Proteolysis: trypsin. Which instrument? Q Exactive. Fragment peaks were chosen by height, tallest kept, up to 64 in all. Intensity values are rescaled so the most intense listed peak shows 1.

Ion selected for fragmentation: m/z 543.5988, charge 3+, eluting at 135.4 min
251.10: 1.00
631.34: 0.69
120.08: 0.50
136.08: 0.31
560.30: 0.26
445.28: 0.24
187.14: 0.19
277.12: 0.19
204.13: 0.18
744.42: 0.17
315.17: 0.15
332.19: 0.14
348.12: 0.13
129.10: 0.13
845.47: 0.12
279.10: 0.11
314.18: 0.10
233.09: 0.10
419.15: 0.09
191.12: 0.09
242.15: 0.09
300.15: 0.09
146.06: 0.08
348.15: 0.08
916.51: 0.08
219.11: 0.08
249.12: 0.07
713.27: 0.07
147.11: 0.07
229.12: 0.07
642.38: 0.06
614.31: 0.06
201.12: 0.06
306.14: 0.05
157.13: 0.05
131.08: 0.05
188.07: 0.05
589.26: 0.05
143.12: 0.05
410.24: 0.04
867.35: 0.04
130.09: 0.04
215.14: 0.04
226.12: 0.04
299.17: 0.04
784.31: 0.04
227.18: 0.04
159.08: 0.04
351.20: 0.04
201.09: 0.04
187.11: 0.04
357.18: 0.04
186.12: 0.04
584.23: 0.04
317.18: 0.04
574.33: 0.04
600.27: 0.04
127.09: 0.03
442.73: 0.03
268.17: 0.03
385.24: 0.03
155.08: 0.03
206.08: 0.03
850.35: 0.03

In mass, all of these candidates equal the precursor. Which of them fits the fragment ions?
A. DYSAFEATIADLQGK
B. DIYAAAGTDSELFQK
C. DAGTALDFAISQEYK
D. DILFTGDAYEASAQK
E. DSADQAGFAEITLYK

Option A.

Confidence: 0.99
Matched peaks: y1 = 147.11; y2 = 204.13; y3 = 332.19; y4 = 445.28; y5 = 560.30; y6 = 631.34; y7 = 744.42; y8 = 845.47; y9 = 916.51; b2 = 279.10; b5 = 584.23; b6 = 713.27; b7 = 784.31; y1-H2O = 129.10; y1-NH3 = 130.09; y2-H2O = 186.12; y2-NH3 = 187.11; y3-H2O = 314.18; y3-NH3 = 315.17; y6-NH3 = 614.31; b3-H2O = 348.12; b4-H2O = 419.15; b8-H2O = 867.35; a2 = 251.10; internal-SA-CO = 131.08; internal-SA = 159.08; internal-TI-CO = 187.14; internal-AF-CO = 191.12; internal-EA = 201.09; internal-DL-CO = 201.12; internal-TI = 215.14; internal-AF = 219.11; internal-DL = 229.12; internal-LQ = 242.15; internal-FE-CO = 249.12; internal-FE = 277.12; internal-LQG = 299.17; internal-IAD = 300.15; internal-SAF = 306.14; internal-AFE = 348.15; internal-DLQ = 357.18; immonium F = 120.08; immonium Y = 136.08